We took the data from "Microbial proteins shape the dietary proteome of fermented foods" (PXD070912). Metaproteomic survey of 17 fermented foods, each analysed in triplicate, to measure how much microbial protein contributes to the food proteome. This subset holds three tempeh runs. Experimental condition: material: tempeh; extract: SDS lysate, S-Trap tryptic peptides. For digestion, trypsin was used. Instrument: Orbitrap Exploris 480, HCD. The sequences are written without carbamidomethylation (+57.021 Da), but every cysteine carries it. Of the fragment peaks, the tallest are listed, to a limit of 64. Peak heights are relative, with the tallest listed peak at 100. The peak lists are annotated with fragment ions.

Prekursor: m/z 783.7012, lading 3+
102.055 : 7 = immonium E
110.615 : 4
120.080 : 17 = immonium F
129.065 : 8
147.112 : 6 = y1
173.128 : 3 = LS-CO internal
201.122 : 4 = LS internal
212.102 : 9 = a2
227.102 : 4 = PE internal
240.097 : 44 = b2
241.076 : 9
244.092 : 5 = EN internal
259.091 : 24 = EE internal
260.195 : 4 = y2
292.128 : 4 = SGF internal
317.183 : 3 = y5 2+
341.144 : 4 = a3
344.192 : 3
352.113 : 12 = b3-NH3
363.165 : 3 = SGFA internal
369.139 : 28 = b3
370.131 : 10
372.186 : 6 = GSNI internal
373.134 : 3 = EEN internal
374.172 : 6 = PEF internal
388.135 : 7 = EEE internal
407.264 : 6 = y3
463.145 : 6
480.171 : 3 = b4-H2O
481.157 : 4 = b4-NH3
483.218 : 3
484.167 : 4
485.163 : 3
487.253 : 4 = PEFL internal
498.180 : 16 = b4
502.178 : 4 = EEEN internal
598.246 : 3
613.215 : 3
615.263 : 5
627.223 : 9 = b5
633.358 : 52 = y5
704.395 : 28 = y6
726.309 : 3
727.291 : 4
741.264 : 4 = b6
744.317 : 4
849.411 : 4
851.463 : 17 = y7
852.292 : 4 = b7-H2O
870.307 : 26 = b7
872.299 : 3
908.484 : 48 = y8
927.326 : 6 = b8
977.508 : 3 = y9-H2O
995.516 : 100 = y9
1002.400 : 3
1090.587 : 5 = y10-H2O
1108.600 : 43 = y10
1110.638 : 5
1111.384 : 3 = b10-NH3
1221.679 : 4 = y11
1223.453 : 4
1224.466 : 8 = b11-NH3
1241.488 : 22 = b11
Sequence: [-17.0265]-QQEEENEGSNILSGFAPEFLK
Reliability: high, 99%
Chemical formula: C103H153N25O38; Theoretical neutral mass: 2348.0808 Da; Precursor mass error: +0.4 ppm; Share of listed intensity explained: 87%; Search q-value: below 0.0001; Residues whose order the peaks leave open: Q1-Q2, S9-N10, P17-E18